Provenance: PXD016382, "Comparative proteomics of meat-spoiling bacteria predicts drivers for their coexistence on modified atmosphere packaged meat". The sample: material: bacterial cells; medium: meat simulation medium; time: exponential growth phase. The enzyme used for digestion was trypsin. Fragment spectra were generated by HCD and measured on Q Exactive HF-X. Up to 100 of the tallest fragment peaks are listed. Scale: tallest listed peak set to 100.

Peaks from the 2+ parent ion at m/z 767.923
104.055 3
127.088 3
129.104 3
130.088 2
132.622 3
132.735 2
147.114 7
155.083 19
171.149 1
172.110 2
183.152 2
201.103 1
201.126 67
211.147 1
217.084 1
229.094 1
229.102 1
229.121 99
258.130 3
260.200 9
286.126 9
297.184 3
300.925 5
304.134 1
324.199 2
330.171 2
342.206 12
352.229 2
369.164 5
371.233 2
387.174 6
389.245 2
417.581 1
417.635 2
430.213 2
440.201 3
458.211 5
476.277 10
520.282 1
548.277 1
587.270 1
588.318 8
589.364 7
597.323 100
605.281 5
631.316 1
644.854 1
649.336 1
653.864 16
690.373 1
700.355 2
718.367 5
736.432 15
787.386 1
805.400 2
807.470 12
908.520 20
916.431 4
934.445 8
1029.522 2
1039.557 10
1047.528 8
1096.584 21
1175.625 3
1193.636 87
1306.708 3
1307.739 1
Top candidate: DILPGMTAFLSEIK
Match probability: 0.99
PTMs: none | Molecular formula: C70H115N15O21S | Calculated monoisotopic mass: 1533.8113 Da | Observed mass: 1533.831 Da | Residues the ladder does not order: D1-I2
Peak identities: y1 +K = 147.114; y2 +I = 260.200; y3 +E = 389.245; y4 +S = 476.277; y5 +L = 589.364; y6 +F = 736.432; y7 +A = 807.470; y8 +T = 908.520; y9 +M = 1039.557; y9++ = 520.282; y10 +G = 1096.584; y11 +P = 1193.636; y11++ = 597.323; y12++ +L = 653.864; b2 +DI = 229.121; b3 +L = 342.206; y1-H2O = 129.104; y1-NH3 = 130.088; y3-H2O = 371.233; y11-H2O = 1175.625; y11-H2O++ = 588.318; y12-H2O++ = 644.854; b3-H2O = 324.199; a2 = 201.126; internal PG-CO = 127.088; internal PG = 155.083; internal LP-CO = 183.152; internal LP = 211.147; internal SE = 217.084; internal PGM = 286.126; internal MTA = 304.134; internal LSE = 330.171; internal PGMT = 387.174; internal PGMTA = 458.211; internal PGMTAF = 605.281; immonium M = 104.055